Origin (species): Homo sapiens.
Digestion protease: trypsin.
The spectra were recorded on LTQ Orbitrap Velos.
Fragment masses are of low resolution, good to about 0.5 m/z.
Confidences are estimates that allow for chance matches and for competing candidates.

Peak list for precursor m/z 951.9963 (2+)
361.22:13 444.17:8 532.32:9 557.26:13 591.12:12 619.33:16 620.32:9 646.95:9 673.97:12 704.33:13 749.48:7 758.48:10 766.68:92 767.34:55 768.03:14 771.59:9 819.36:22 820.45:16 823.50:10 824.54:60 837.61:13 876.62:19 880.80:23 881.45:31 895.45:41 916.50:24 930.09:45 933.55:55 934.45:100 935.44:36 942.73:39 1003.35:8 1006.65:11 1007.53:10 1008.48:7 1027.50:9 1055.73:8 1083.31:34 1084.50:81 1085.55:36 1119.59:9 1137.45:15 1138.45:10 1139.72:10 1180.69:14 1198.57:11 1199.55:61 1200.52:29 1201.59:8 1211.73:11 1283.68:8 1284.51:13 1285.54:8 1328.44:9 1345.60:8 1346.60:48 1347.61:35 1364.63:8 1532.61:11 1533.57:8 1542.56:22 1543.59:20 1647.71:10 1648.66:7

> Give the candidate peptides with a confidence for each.
AAIDWFDGK(+4)EFSGNPIK(+4) [0.99]

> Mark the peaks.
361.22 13 y3
444.17 8 none
532.32 9 y5
557.26 13 b5
591.12 12 none
619.33 16 y6
620.32 9 none
646.95 9 none
673.97 12 y12++
704.33 13 b6
749.48 7 y7-NH3
758.48 10 none
766.68 92 none
767.34 55 y13++
768.03 14 none
771.59 9 none
819.36 22 b7
820.45 16 none
823.50 10 none
824.54 60 y14++
837.61 13 none
876.62 19 none
880.80 23 none
881.45 31 y15++
895.45 41 y8
916.50 24 y16++
930.09 45 none
933.55 55 none
934.45 100 none
935.44 36 none
942.73 39 precursor-H2O++
1003.35 8 none
1006.65 11 none
1007.53 10 none
1008.48 7 none
1027.50 9 y9
1055.73 8 none
1083.31 34 none
1084.50 81 y10
1085.55 36 y10 isotope
1119.59 9 b10-H2O
1137.45 15 b10
1138.45 10 b10 isotope
1139.72 10 none
1180.69 14 none
1198.57 11 none
1199.55 61 y11
1200.52 29 y11 isotope
1201.59 8 none
1211.73 11 none
1283.68 8 none
1284.51 13 b11
1285.54 8 b11 isotope
1328.44 9 none
1345.60 8 none
1346.60 48 y12
1347.61 35 y12 isotope
1364.63 8 none
1532.61 11 y13
1533.57 8 y13 isotope
1542.56 22 b14
1543.59 20 b14 isotope
1647.71 10 y14
1648.66 7 y14 isotope

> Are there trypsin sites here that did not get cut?
It has none.

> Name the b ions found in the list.
b5, b6, b7, b10, b11 and b14.

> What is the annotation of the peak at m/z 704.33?
The ion b6 accounts for m/z 704.33: the first 6 residues (AAIDWF), charge 1+.

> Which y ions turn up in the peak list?
y3, y5, y6, y8, y9, y10, y11, y12, y13, y14, y15 and y16.